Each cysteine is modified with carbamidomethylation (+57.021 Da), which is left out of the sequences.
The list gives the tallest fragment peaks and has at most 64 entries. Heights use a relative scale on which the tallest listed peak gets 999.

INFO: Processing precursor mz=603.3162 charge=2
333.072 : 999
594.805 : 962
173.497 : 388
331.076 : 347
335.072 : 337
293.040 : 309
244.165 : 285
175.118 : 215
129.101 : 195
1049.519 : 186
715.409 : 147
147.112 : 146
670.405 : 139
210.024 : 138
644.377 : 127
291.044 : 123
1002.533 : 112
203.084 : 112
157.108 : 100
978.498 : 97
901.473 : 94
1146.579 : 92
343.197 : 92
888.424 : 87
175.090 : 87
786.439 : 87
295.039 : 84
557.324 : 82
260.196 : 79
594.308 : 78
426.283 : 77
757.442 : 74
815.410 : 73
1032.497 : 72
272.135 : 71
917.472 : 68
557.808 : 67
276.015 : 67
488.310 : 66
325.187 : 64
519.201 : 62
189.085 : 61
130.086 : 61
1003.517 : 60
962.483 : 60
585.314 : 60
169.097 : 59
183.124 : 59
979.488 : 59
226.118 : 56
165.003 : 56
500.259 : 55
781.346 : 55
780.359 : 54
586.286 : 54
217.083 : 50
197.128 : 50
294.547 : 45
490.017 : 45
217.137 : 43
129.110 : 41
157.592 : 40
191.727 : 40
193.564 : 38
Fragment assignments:
mz,ion
175.12,y(1) +R
780.36,y(6)
978.50,y(8) +VV
1049.52,y(9) +A
426.28,b(4)
557.32,b(5) +M
670.41,b(6) +I
757.44,b(7) +S
917.47,b(8) +C
157.11,y(1)-18
272.14,y(2)-17
519.20,y(4)-17
1032.50,y(9)-17
594.31,prec-18^2
594.81,prec-17^2
Best hit: RAVVMISCNR
Confidence in the match: 0.99
Alternative assignments: none
Calculated monoisotopic mass: 1204.6169 Da | Explained intensity: 28%

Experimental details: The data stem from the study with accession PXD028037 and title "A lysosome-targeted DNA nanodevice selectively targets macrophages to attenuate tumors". The sample under study is from Mus musculus. The proteins underwent trypsin digestion. Mass spectrometer: Orbitrap Fusion Lumos. Fragmentation method: HCD.